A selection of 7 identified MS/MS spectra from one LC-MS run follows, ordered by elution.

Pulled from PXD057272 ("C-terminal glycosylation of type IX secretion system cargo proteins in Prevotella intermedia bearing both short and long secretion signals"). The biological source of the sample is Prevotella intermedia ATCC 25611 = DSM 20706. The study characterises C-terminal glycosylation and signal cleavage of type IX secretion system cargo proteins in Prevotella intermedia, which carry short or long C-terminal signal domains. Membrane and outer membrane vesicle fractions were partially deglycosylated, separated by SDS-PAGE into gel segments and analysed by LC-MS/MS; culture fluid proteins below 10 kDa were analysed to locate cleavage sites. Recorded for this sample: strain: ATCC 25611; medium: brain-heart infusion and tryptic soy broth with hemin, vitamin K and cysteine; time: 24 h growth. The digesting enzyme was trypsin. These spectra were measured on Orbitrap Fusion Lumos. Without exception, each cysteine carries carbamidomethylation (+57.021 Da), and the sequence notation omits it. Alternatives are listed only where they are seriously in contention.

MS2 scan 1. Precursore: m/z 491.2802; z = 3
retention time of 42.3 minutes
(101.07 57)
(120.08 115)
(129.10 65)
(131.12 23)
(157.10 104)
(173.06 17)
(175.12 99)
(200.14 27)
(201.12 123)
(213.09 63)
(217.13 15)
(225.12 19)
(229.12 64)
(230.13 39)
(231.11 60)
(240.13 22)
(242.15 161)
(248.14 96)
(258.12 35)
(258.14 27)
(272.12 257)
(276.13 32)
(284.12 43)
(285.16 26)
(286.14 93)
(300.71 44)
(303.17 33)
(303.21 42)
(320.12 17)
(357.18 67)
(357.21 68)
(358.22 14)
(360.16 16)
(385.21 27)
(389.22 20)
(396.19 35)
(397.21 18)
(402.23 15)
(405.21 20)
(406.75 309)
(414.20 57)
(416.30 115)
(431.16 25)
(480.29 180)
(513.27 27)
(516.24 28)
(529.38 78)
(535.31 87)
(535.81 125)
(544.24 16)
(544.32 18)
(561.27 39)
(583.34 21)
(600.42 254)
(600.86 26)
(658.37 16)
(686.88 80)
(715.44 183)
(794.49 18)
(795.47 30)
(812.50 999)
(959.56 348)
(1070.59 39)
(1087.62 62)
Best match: VGDLQFPDALLKR
Certainty: confident, 99%
Formula: C67H110N18O19; Monoisotopic mass: 1470.8195 Da
Peak labels: 812.50 y7 | 959.56 y8 | 406.75 y7++ | 272.12 b3 | 600.42 y5 | 715.44 y6 | 480.29 y8++ | 242.15 int(LQ) | 535.81 y9-NH3++ | 201.12 int(DL-CO) | 120.08 imm. F | 416.30 y3 | 157.10 b2 | 175.12 y1 | 248.14 int(QF-CO) | 286.14 int(GDL) | 535.31 y9-H2O++ | 686.88 y12++ | 529.38 y4 | 357.21 a4 | 357.18 int(DLQ) | 129.10 a2 | 229.12 int(DL) | 213.09 int(PD) | 1087.62 y9 | 414.20 int(GDLQ) | 101.07 imm. Q | 300.71 y5++ | 284.12 int(PDA) | 303.21 y2 | 1070.59 y9-NH3 | 276.13 int(QF) | 795.47 y7-NH3 | 200.14 y3-NH3++ | 513.27 b5 | 385.21 b4 | 600.86 y10++ | 389.22 int(LQF) | 794.49 y7-H2O | 544.32 y9++ | 397.21 int(PDAL) | 173.06 int(GD) | 360.16 int(FPD) | 658.37 y11++ | 358.22 y6++

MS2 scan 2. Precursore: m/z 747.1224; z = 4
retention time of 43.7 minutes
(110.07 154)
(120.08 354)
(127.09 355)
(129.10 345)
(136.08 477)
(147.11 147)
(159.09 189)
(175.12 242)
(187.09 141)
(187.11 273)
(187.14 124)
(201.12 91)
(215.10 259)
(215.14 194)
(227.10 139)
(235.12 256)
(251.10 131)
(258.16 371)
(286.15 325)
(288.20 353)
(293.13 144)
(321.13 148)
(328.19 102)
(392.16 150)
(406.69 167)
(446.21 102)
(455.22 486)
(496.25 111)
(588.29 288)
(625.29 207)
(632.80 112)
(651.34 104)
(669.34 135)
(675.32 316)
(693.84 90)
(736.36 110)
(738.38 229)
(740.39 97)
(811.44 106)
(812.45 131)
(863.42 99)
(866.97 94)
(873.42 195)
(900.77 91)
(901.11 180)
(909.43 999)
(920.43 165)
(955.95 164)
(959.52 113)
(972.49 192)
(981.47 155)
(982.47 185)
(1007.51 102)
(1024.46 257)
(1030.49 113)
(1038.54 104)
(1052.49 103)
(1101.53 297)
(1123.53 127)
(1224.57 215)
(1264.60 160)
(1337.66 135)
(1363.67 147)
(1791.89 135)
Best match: VWAGNARPEYLEYVITVDPHSPNMAR
Certainty: probable, 90%
Formula: C134H201N37O39S; Monoisotopic mass: 2984.4603 Da
Peak labels: 909.43 y8 | 455.22 y8++ | 136.08 imm. Y | 258.16 a2 | 286.15 b2 | 675.32 y6 | 588.29 y5 | 1024.46 y9 | 235.12 int(PH) | 175.12 y1 | 1224.57 y11 | 215.14 int(IT) | 159.09 imm. W | 901.11 y24+++ M+1 | 406.69 y7++ | 110.07 imm. H | 227.10 int(PE) | 669.34 y12++ | 1337.66 y12 | 1123.53 y10 | 187.14 int(IT-CO) | 446.21 y8-H2O++ | 201.12 int(TV) | 900.77 y24+++ | 693.84 b12++
Likely interfering peptide: DVIANAEFDYKVHGFEDLR, 3+, precursor 746.70. Ions: 215.10 b2 | 288.20 y2 | 328.19 b3 | 736.36 y6 | 873.42 y7 | 972.49 y8

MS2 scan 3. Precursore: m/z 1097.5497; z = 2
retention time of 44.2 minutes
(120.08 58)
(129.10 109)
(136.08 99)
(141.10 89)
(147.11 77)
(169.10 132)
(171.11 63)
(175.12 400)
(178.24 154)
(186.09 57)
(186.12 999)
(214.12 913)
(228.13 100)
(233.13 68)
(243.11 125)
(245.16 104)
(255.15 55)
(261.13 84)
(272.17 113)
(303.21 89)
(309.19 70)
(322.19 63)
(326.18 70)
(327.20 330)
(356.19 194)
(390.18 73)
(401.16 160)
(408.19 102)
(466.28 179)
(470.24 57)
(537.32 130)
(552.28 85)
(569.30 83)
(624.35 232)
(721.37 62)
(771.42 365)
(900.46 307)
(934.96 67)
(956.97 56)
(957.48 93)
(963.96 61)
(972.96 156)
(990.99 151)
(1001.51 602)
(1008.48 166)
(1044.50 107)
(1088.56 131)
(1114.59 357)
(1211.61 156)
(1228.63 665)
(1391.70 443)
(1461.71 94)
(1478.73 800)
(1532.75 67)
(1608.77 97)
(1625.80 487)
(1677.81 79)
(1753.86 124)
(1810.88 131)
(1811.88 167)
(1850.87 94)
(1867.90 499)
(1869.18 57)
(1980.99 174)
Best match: NVLGGQFSYNLTEFSAYKR
Certainty: confident, 99%
Formula: C100H148N26O30; Monoisotopic mass: 2193.0855 Da
Peak labels: 186.12 a2 | 214.12 b2 | 1478.73 y12 | 1228.63 y10 | 1001.51 y8 | 1867.90 y16 | 1625.80 y13 | 1391.70 y11 | 175.12 y1 | 771.42 y6 | 1114.59 y9 | 327.20 b3 | 900.46 y7 | 624.35 y5 | 356.19 int(LGGQ) | 466.28 y3 | 1980.99 y17 | 1811.88 y15 M+1 | 1211.61 y10-NH3 | 990.99 y17++ | 1810.88 y15 | 537.32 y4 | 243.11 int(GGQ) | 1753.86 y14 | 228.13 int(NL) | 136.08 imm. Y | 1608.77 y13-NH3 | 1461.71 y12-NH3 | 1850.87 y16-NH3 | 303.21 y2 | 552.28 b6-NH3 | 569.30 b6 | 390.18 int(GGQF) | 309.19 b3-H2O | 171.11 int(LG) | 120.08 imm. F | 186.09 int(GQ)

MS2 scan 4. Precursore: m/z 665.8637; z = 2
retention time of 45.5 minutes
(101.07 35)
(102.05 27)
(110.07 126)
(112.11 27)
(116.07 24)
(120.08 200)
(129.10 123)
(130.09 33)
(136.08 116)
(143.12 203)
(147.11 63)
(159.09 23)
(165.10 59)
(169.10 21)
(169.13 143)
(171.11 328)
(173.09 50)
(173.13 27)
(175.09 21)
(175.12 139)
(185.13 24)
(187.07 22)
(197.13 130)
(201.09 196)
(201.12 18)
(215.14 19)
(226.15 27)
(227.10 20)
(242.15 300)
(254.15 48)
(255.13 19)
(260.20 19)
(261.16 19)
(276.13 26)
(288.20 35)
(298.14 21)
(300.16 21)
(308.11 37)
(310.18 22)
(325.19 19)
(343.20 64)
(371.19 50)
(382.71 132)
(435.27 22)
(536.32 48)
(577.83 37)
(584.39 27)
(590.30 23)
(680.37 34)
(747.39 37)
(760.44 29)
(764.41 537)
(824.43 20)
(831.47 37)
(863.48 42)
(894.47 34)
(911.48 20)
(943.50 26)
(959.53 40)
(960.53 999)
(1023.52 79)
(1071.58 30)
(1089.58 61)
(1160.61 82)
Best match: GIAEPVPMTFIR
Certainty: confident, 99%
Formula: C61H99N15O16S; Monoisotopic mass: 1329.7115 Da
Peak labels: 960.53 y8 | 764.41 y6 | 171.11 b2 | 242.15 b3 | 143.12 a2 | 120.08 imm. F | 201.09 int(AE) | 169.13 int(PV-CO) | 175.12 y1 | 382.71 y6++ | 197.13 int(PV) | 1160.61 y10 | 343.20 a4 | 1089.58 y9 | 173.09 int(AE-CO) | 371.19 b4 | 536.32 y4 | 863.48 y7 | 747.39 y6-NH3 | 288.20 y2 | 102.05 imm. E | 943.50 y8-NH3 | 185.13 int(IA) | 590.30 int(PMTFI) | 435.27 y3 | 298.14 int(AEP) | 227.10 int(EP) | 261.16 int(FI)

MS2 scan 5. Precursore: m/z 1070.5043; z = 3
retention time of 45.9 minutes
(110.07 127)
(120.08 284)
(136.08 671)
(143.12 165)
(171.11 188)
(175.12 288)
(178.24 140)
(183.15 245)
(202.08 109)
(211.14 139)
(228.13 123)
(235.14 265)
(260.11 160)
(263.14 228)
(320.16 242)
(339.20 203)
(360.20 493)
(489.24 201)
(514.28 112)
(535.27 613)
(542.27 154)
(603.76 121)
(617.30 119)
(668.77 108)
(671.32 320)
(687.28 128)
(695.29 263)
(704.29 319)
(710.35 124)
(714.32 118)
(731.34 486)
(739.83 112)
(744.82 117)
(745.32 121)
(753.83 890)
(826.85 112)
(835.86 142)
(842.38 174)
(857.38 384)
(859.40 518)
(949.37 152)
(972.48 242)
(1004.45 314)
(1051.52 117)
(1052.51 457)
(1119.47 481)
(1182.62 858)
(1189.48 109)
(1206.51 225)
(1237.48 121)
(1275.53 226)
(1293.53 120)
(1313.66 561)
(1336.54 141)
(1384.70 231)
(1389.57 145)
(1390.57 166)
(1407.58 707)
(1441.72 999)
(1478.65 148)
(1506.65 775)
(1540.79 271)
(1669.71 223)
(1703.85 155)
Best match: AVFSHEGEFDSSNVYVGAMIPLQNQEGQR
Certainty: confident, 99%
Formula: C139H209N39O47S; Monoisotopic mass: 3208.4884 Da
Peak labels: 1441.72 y13 | 753.83 b14++ | 1182.62 y10 | 1506.65 b14 | 1407.58 b13 | 136.08 imm. Y | 535.27 y9++ | 1313.66 y11 | 859.40 y7 | 360.20 y3 | 731.34 y6 | 1119.47 b10 | 1052.51 y9-NH3 | 857.38 b8 | 671.32 b6 | 704.29 b13++ | 1004.45 b9 | 175.12 y1 | 120.08 imm. F | 1540.79 y14 | 235.14 int(VY-CO) | 695.29 b13-H2O++ | 183.15 int(IP-CO) | 320.16 int(YVG) | 972.48 y8 | 1384.70 y12 | 263.14 int(VY) | 1275.53 b12-H2O | 1206.51 b11 | 1669.71 b15 | 339.20 int(PLQ) | 489.24 y4 | 171.11 b2 | 842.38 y7-NH3 | 1390.57 b13-H2O M+1 | 143.12 a2 | 260.11 int(GAM) | 1703.85 y15 | 542.27 b5 | 1478.65 a14 | 1389.57 b13-H2O | 211.14 int(IP) | 110.07 imm. H | 710.35 int(PLQNQE) | 228.13 int(VGA) | 745.32 b14-NH3++ | 603.76 b11++ | 1293.53 b12 | 617.30 y5 | 714.32 y6-NH3 | 1051.52 y9-H2O | 744.82 b14-H2O++ | 514.28 a5 | 826.85 b15-NH3++ | 202.08 int(SN)

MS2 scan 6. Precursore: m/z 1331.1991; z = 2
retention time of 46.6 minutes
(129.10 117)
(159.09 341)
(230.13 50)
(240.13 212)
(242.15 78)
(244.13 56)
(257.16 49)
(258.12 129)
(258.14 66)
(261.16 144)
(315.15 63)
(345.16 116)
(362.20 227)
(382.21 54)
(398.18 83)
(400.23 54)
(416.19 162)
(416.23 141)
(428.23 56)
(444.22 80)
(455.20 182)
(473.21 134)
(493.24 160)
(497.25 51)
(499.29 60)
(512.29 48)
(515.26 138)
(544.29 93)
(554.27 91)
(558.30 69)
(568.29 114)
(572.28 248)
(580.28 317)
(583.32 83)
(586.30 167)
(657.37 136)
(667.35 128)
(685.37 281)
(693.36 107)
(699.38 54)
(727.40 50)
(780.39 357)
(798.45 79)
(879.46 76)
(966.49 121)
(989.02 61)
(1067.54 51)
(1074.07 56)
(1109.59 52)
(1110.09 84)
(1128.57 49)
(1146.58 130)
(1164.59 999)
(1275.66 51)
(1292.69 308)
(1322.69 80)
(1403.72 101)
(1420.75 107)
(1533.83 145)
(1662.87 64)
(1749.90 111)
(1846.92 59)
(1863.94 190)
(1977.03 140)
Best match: VSAWAGIINSELQKPTSVSLSMTNK
Certainty: confident, 99%
Formula: C116H193N31O38S; Monoisotopic mass: 2660.3844 Da
Peak labels: 1164.59 y11 | 780.39 y7 | 159.09 imm. W | 580.28 y5 | 1292.69 y12 | 685.37 b7 | 572.28 b6 | 362.20 y3 | 240.13 b3-H2O | 1863.94 y17 | 416.19 int(SAWA) | 493.24 y4 | 1533.83 y14 | 261.16 y2 | 416.23 a4 | 1977.03 y18 | 515.26 b5 | 657.37 a7 | 1146.58 y11-H2O | 258.12 int(AW) | 667.35 b7-H2O | 966.49 y9 | 129.10 y1-H2O | 345.16 int(SAW) | 1749.90 y16 | 693.36 y6 | 1420.75 y13 | 1403.72 y13-NH3 | 544.29 a6 | 554.27 b6-H2O | 1110.09 y21++ M+1 | 1322.69 precursor-NH3++ | 444.22 b4 | 798.45 b8 | 242.15 int(LQ) | 879.46 y8 | 258.14 b3 | 1662.87 y15 | 315.15 int(WAG) | 989.02 y18++ | 499.29 int(ELQK) | 1846.92 y17-NH3 | 244.13 y2-NH3 | 428.23 int(WAGI) | 1074.07 y20++ | 1109.59 y21++ | 497.25 b5-H2O | 1275.66 y12-NH3 | 1067.54 y10 | 230.13 int(AW-CO) | 257.16 int(QK) | 1128.57 b11

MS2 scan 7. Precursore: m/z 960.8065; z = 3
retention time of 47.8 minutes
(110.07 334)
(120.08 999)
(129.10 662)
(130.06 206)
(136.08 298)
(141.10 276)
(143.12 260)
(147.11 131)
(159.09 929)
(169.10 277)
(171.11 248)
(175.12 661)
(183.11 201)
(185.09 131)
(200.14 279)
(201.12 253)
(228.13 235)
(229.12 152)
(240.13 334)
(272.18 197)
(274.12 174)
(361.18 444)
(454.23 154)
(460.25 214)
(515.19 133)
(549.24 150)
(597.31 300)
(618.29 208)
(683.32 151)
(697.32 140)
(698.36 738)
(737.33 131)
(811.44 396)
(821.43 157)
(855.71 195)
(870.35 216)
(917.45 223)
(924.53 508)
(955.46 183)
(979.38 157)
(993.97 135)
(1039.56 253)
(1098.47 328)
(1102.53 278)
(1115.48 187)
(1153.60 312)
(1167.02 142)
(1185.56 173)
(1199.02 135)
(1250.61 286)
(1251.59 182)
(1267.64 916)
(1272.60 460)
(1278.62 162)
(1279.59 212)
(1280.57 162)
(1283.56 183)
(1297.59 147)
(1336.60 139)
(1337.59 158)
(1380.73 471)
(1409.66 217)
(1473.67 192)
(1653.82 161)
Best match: QVKDENGDIDISWINNDLITHVADR
Certainty: confident, 99%
Formula: C123H194N36O44; Monoisotopic mass: 2879.4050 Da
Peak labels: 159.09 imm. W | 1267.64 y11 | 698.36 y6 | 175.12 y1 | 924.53 y8 | 1380.73 y12 | 361.18 y3 | 811.44 y7 | 110.07 imm. H | 1153.60 y10 | 597.31 y5 | 1250.61 y11-NH3 | 200.14 a2 | 201.12 int(IS) | 1039.56 y9 | 228.13 b2 | 460.25 y4 | 183.11 int(IS-H2O) | 274.12 int(SW) | 1653.82 y14 | 454.23 b4-NH3 | 229.12 int(DI) | 549.24 b10-NH3++ | 1297.59 b12-NH3 | 697.32 b6-NH3
Likely interfering peptide: GIFPAACDFTTDLHSM[+15.9949]GQWIQEGER, 3+, precursor 961.43. Ions: 171.11 b2 | 618.29 y5 | 917.45 y7 | 1102.53 y9 | 1336.60 y11